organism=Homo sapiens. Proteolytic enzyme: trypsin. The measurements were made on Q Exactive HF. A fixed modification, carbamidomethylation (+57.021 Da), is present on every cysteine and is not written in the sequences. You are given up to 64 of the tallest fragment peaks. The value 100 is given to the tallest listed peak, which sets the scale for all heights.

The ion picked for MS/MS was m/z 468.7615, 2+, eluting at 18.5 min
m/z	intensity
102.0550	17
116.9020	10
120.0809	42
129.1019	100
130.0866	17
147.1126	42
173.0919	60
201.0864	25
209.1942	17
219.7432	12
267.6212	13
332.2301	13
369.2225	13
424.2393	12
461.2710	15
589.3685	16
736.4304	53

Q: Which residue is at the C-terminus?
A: That is lysine (K).

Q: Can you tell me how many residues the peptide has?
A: The peptide is 8 residues long.

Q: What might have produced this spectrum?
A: AEFKEGKK
Confidence: near certain, 99%
Other possibilities: none in contention

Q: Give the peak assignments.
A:
- 102.0550: imm E
- 120.0809: imm F
- 129.1019: y1-H2O+
- 130.0866: y1-NH3+
- 147.1126: y1+
- 173.0919: a2+
- 201.0864: b2+
- 332.2301: y3+
- 424.2393: y7-H2O++
- 461.2710: y4+
- 589.3685: y5+
- 736.4304: y6+

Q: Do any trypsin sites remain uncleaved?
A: Uncut after K4 and K7; total 2.